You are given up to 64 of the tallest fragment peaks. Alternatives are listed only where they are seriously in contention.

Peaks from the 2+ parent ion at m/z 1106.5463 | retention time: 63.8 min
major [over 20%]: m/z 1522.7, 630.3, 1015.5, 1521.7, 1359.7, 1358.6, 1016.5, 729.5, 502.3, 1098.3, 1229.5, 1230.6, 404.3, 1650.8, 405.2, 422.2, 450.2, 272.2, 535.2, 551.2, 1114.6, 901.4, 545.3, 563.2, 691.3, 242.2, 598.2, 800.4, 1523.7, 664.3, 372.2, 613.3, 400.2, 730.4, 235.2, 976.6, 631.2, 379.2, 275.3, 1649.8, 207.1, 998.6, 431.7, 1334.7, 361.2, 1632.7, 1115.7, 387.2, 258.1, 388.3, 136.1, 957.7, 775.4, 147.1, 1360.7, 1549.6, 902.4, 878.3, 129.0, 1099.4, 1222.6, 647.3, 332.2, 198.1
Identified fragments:
147.1 → y(1) +K
275.3 → y(2) +Q
502.3 → y(4) +NL
630.3 → y(5) +Q
729.5 → y(6) +V
800.4 → y(7) +A
901.4 → y(8) +T
1015.5 → y(9) +N
1114.6 → y(10) +V
1229.5 → y(11) +D
1358.6 → y(12) +E
1521.7 → y(13) +Y
1649.8 → y(14) +Q
235.2 → b(2) +YA
379.2 → b(4) +GS
450.2 → b(5) +A
563.2 → b(6) +L
691.3 → b(7) +Q
129.0 → y(1)-18
258.1 → y(2)-17
613.3 → y(5)-17
1632.7 → y(14)-17
361.2 → b(4)-18
545.3 → b(6)-18
207.1 → a(2)
422.2 → a(5)
535.2 → a(6)
631.2 → y(5) isotope
730.4 → y(6) isotope
902.4 → y(8) isotope
1016.5 → y(9) isotope
1115.7 → y(10) isotope
1230.6 → y(11) isotope
1359.7 → y(12) isotope
What it could be: {"YAGSALQYEDVNTAVQNLQK": "very strong, 99%"}
Molecular formula: C96H150N26O34 | Monoisotopic mass: 2211.0808 Da | Error: -1.2 ppm | Explained intensity: 59% | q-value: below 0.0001 | Residues whose order the peaks leave open: Y1-A2, G3-S4, N17-L18

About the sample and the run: The sample was obtained from Xenopus laevis. Conditions of this sample: material: egg extract; extract: biotinylated H3.3 N-terminal tail peptide pull-down, streptavidin beads. Protein digestion was performed with trypsin. Fragmentation: HCD; instrument: Orbitrap Fusion. The fragment scans are low resolution (about ±0.5 m/z).